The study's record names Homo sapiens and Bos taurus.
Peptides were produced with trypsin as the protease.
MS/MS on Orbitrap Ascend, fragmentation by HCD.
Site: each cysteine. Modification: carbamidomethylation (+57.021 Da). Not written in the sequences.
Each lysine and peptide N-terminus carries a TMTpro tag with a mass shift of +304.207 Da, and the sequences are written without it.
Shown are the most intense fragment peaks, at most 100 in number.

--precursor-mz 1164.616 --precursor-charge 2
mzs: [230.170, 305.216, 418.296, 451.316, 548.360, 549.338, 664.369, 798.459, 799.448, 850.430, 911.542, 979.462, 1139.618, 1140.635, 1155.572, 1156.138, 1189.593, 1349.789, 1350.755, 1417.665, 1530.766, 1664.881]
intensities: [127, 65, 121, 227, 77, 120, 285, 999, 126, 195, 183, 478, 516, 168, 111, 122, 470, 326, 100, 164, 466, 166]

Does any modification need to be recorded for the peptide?
No, none to report.

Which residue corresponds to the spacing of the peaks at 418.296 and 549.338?
The two peaks differ by 131.042; this matches methionine (M), residue mass 131.040.

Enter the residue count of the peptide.
The peptide is 15 residues long.

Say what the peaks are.
y1 +K	451.316
y4 +PSY	798.459
y5 +L	911.542
y7 +PM	1139.618
y9 +PL	1349.789
y12 +GEE	1664.881
b1 +L	418.296
b2 +M	549.338
b3 +D	664.369
b5 +GE	850.430
b6 +E	979.462
b8 +PL	1189.593
b10 +PM	1417.665
b11 +L	1530.766

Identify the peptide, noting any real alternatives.
LMDGEEPLPMLPSYK
Est. probability: 99%

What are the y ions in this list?
y1, y4, y5, y7, y9 and y12.